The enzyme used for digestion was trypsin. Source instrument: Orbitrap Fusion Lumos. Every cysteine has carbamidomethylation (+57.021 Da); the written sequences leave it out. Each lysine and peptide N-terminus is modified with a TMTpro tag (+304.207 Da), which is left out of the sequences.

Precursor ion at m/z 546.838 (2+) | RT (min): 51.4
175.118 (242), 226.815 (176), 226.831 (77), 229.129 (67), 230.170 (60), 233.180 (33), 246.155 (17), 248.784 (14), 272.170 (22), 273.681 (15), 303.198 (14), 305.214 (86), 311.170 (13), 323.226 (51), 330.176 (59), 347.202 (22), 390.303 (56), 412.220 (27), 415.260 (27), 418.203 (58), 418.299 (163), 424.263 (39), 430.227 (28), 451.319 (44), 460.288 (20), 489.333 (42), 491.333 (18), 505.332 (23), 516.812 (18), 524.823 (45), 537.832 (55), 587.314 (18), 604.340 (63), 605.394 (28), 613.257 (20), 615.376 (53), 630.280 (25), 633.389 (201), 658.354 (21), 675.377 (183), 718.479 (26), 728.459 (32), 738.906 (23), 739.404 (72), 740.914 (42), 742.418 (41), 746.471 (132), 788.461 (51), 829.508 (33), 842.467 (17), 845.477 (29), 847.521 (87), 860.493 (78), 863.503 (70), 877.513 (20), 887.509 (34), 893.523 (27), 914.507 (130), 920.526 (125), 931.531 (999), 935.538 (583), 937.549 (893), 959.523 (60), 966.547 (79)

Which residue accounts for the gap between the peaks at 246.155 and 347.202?
Measured gap 101.047 versus residue mass 101.048: a match to threonine (T).

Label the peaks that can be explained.
175.118  y1
229.129  y2-NH3
246.155  y2
305.214  whole tag
330.176  y3-NH3
347.202  y3
390.303  a1
418.299  b1
460.288  y4
489.333  b2
537.832  precursor-H2O++
587.314  y6-NH3
604.340  y6
605.394  a4
615.376  b4-H2O
633.389  b4
658.354  y7-NH3
675.377  y7
718.479  a5
728.459  b5-H2O
746.471  b5
829.508  b6-H2O
847.521  b6

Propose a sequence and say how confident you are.
LAGSLTAR, probability 99%